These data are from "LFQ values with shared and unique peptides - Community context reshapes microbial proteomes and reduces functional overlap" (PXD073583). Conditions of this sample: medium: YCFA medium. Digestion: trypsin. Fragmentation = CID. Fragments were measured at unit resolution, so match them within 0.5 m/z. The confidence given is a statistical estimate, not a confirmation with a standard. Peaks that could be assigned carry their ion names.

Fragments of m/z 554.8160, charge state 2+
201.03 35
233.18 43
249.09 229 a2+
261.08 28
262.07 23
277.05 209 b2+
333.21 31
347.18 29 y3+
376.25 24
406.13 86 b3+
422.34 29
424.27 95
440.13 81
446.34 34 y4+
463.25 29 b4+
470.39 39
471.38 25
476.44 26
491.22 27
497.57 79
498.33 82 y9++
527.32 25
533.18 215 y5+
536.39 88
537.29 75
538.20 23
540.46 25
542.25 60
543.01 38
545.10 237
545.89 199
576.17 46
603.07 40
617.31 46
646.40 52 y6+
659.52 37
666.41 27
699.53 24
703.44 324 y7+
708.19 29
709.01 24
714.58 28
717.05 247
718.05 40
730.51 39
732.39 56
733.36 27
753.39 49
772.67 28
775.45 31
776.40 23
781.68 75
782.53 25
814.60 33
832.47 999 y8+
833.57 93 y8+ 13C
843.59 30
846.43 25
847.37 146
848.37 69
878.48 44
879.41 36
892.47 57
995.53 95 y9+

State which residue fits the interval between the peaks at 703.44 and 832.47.
The gap amounts to 129.03; the matching residue is glutamate (E) at residue mass 129.04.

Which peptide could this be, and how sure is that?
IYEGLSVVTK [99%]

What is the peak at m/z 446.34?
The ion observed at m/z 446.34 is y4+. It represents the last 4 residues (VVTK), charge 1+.

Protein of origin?
Alanine--tRNA ligase (alaS, A0A1M5ZIY5, Butyrivibrio fibrisolvens), residues 627 to 636.

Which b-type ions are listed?
b2, b3 and b4.

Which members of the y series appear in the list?
y3, y4, y5, y6, y7, y8 and y9.